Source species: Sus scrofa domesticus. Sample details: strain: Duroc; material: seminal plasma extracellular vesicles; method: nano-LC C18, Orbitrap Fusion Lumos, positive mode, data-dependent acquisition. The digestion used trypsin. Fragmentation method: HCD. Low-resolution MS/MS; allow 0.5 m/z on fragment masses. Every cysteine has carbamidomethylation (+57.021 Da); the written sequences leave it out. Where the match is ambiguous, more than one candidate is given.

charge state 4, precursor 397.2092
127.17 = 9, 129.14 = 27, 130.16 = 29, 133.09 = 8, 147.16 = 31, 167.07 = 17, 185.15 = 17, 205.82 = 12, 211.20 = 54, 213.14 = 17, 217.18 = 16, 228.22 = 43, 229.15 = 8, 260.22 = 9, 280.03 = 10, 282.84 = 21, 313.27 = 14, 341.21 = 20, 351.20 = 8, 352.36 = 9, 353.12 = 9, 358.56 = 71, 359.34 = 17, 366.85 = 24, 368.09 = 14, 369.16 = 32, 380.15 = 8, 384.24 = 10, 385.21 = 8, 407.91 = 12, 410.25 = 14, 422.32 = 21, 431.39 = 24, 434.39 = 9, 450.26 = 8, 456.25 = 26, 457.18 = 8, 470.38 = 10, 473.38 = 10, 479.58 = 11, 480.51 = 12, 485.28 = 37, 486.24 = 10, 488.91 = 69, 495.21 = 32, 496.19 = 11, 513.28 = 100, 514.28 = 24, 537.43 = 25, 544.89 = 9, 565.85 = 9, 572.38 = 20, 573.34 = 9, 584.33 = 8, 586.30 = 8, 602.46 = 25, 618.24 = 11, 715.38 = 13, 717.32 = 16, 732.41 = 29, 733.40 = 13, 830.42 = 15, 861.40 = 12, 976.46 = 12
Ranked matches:
* ARIN[Deamidated]GPDECGRVIK | 0.98
Mods: deamidation on N4 | Elemental formula: C65H112N22O22S | Calculated mass: 1584.8042 Da | Precursor mass error: +2.2 ppm | Matched intensity: 61% | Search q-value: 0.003
Assigned peaks:
129.14	y_1-H2O
147.16	y_1
211.20	b_2-NH3
228.22	b_2
260.22	y_2
313.27	a_3
341.21	b_3
358.56	y_9+++
366.85	y_6++
431.39	y_7++
456.25	b_4
457.18	b_4 iso1
485.28	a_5
488.91	y_8++
495.21	b_5-H2O
496.19	b_5-H2O iso1
513.28	b_5
514.28	b_5 iso1
537.43	y_9++
565.85	y_10++
572.38	y_5
573.34	y_5 iso1
715.38	y_6-NH3
732.41	y_6
733.40	y_6 iso1
861.40	y_7
976.46	y_8